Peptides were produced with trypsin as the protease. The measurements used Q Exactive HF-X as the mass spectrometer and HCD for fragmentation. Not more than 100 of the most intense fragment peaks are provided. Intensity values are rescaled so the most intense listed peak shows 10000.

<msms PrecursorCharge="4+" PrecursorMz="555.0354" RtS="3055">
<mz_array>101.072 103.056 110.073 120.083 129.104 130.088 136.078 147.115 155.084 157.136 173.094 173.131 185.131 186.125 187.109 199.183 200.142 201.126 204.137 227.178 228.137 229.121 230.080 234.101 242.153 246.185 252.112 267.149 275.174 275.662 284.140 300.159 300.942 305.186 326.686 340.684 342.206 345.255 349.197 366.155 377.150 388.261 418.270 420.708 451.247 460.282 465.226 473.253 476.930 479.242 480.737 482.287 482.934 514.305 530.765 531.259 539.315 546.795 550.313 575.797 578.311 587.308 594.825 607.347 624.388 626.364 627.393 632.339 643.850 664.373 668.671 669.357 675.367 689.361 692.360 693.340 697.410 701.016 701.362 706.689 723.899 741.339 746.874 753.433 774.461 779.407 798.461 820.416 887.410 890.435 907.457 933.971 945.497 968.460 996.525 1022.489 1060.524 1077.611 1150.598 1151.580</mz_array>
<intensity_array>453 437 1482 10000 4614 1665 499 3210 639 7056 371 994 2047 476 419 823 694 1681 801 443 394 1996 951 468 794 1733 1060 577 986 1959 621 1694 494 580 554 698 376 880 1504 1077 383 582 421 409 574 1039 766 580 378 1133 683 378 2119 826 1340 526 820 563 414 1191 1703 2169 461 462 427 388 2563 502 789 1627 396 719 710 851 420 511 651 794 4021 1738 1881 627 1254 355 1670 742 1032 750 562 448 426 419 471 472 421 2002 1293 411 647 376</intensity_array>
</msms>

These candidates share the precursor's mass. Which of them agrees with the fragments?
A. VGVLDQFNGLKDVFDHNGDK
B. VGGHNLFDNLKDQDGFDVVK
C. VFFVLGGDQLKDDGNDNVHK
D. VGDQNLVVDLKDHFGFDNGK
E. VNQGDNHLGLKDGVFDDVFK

Chosen: B (VGGHNLFDNLKDQDGFDVVK).

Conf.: 0.99
Fragment annotation: 101.072 Q immonium, 110.073 H immonium, 120.083 F immonium, 129.104 a2, 130.088 y1-NH3, 147.115 y1, 173.131 y3 2+, 186.125 a3, 246.185 y2, 252.112 internal-GGH, 345.255 y3, 366.155 internal-GGHN, 377.150 internal-FDN, 420.708 b8 2+, 460.282 y4, 465.226 b5, 550.313 a6, 575.797 y10 2+, 578.311 b6, 607.347 y5, 632.339 y11 2+, 664.373 y6, 668.671 y17 3+, 689.361 y12 2+, 706.689 y19 3+, 746.874 y13 2+, 779.407 y7, 820.416 y14 2+, 890.435 y8-NH3, 907.457 y8, 933.971 y16 2+, 1022.489 y9, 1150.598 y10
Likely interfering peptide: KLNSAIFPGSQGGPLEHVIAGK (4+, m/z 555.82): 204.137 y2, 275.174 y3, 388.261 y4, 514.305 b5, 624.388 y6, 627.393 b6, 753.433 y7, 774.461 b7, 1077.611 y11